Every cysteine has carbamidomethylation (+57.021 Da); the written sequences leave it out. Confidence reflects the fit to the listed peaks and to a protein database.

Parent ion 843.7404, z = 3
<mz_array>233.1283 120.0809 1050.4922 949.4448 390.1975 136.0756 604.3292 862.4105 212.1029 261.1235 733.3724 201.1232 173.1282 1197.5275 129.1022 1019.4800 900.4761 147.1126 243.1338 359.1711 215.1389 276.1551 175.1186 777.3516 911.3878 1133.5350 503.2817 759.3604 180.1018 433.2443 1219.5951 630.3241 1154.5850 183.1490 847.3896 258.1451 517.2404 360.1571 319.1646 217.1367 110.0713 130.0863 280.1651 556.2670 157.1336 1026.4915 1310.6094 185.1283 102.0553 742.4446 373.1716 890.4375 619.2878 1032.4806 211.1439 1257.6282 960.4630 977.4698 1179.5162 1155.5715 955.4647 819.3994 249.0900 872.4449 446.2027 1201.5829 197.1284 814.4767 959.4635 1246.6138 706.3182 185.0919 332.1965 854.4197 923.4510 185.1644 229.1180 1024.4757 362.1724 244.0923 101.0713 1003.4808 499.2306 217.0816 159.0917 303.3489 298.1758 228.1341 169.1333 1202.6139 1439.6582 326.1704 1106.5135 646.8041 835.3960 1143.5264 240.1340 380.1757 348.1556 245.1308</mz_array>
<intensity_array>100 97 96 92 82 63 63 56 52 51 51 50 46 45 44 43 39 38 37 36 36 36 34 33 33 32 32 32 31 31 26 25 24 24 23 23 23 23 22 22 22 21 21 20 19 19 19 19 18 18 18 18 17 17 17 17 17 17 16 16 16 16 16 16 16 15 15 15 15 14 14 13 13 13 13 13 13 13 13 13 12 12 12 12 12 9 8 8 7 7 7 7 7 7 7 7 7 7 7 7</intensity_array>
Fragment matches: 102.0553 [E immonium]; 120.0809 [F immonium]; 129.1022 [y1-18]; 130.0863 [y1-17]; 136.0756 [Y immonium]; 147.1126 [y1]; 157.1336 [internal AL-28]; 173.1282 [a2]; 185.0919 [internal SP]; 185.1283 [internal AL]; 197.1284 [internal TL-18]; 201.1232 [b2]; 212.1029 [internal PN]; 215.1389 [internal TL]; 217.0816 [internal SE]; 228.1341 [internal LN]; 233.1283 [internal PY-28]; 243.1338 [internal LE]; 244.0923 [internal NE]; 249.0900 [internal M(ox)T]; 258.1451 [y2-18]; 261.1235 [internal PY]; 276.1551 [y2]; 280.1651 [b3-18]; 298.1758 [b3]; 348.1556 [internal SPY]; 359.1711 [internal PNF]; 362.1724 [internal LM(ox)T]; 373.1716 [y3-17]; 390.1975 [y3]; 446.2027 [internal PNFS]; 503.2817 [y4]; 517.2404 [y9-17^2]; 604.3292 [y5]; 619.2878 [internal PYPNF]; 630.3241 [internal PNFSAL]; 646.8041 [y11-18^2]; 706.3182 [internal PYPNFS]; 733.3724 [y6]; 819.3994 [b7]; 847.3896 [y15-17^2]; 862.4105 [y7]; 949.4448 [y8]; 959.4635 [b9-18]; 960.4630 [b9-18+i]; 977.4698 [b9]; 1032.4806 [y9-18]; 1050.4922 [y9]; 1133.5350 [y10-64]; 1179.5162 [y10-18]; 1197.5275 [y10]; 1201.5829 [b11-18]; 1219.5951 [b11]; 1246.6138 [y11-64]; 1310.6094 [y11]; 1439.6582 [y12]
Peptide call: ISPYPNFSALELM(ox)TSEETLNEK, probability 99%
Elemental formula: C111H173N25O40S
Matched intensity: 69%
Residues whose order the peaks leave open: I1-S2, Y4-F7, S8-A9

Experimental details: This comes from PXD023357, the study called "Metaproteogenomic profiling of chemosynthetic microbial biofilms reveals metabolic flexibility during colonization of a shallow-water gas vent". Digestion: trypsin.